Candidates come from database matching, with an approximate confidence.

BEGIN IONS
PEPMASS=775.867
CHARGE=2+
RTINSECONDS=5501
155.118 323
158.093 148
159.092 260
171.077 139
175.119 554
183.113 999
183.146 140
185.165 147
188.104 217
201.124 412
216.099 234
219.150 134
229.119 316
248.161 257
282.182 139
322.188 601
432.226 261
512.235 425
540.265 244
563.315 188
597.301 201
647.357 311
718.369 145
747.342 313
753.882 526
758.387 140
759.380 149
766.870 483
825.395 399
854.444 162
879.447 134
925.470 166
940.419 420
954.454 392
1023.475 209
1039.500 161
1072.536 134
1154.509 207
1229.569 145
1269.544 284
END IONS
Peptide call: [+26.0157]-VGVDDVDGIDMAYR, 85%
Modifications: an acetaldehyde adduct on the N-terminus | Monoisotopic mass: 1549.7083 Da | Intensity explained: 45% | Bonds covered: 8 of 13 | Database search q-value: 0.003 | Source protein: Alanine--tRNA ligase, cytoplasmic (P21894)
Matched peaks:
  175.119 y1
  540.265 y4
  825.395 y7
  940.419 y8
  1039.500 y9
  1154.509 y10
  1269.544 y11
  183.113 b2
  282.182 b3
  512.235 b5
  158.093 y1-17
  155.118 a2
  201.124 int ID-28
  229.119 int ID

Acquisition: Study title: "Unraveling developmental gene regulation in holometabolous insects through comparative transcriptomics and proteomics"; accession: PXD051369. Species sampled: Bombyx mori. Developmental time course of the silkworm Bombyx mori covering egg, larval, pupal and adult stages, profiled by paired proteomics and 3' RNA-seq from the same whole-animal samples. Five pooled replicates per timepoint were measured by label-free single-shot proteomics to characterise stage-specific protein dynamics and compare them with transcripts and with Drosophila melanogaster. The sample: material: whole animal; time: egg, freshly laid (white); stage: egg. Digestion was done with trypsin. Precursors were fragmented using HCD; instrument: Orbitrap Exploris 480.